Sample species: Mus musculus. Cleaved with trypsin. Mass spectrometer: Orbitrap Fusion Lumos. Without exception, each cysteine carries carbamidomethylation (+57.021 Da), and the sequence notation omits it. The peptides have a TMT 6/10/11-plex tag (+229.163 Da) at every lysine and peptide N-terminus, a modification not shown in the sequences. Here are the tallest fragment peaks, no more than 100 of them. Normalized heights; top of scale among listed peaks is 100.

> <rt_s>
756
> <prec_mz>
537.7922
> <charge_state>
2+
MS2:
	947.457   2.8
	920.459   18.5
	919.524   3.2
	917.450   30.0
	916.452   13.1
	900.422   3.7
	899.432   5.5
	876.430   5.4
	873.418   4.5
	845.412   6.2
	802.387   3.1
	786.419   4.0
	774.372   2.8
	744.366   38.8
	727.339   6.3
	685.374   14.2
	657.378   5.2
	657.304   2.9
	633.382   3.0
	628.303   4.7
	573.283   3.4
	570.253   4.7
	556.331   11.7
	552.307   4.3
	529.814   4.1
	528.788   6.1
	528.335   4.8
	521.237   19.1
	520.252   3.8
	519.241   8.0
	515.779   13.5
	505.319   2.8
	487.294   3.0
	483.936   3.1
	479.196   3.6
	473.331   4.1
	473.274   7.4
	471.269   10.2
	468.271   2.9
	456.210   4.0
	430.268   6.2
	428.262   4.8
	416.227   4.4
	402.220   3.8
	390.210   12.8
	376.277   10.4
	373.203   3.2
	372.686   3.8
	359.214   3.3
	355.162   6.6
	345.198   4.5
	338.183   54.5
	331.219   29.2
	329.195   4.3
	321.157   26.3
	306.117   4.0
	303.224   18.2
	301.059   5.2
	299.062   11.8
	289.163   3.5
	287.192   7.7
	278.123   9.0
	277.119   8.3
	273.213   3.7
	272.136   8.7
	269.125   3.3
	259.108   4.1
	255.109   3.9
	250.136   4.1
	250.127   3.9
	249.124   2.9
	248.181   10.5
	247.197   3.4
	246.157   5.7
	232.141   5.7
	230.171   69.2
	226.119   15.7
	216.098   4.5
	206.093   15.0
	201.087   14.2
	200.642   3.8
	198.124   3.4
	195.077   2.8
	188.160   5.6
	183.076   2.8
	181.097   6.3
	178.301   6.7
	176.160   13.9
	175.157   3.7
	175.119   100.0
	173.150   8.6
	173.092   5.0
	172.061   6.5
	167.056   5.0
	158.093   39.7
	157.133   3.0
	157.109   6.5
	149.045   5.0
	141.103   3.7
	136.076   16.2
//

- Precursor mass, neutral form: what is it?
  From (m/z − 1.00728) × 2 we get 1073.570 Da.

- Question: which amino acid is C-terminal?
  The residue is arginine (R).

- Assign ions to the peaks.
  175.119  y1
230.171  whole tag
158.093  y1-NH3
744.366  y6
331.219  b1
303.224  a1
685.374  b4
390.210  y3
556.331  b3
272.136  y2-NH3
355.162  PQE internal
157.109  y1-H2O
727.339  y6-NH3
528.788  prec-H2O^2
657.378  a4
528.335  a3
570.253  PQETN internal
786.419  b5
456.210  PQET internal
372.686  y6^2
289.163  y2

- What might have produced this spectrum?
  TPQETNR
Estimated confidence: 99%
Runners-up: none

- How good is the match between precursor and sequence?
  Theoretical m/z 537.7907; mass error +2.8 ppm.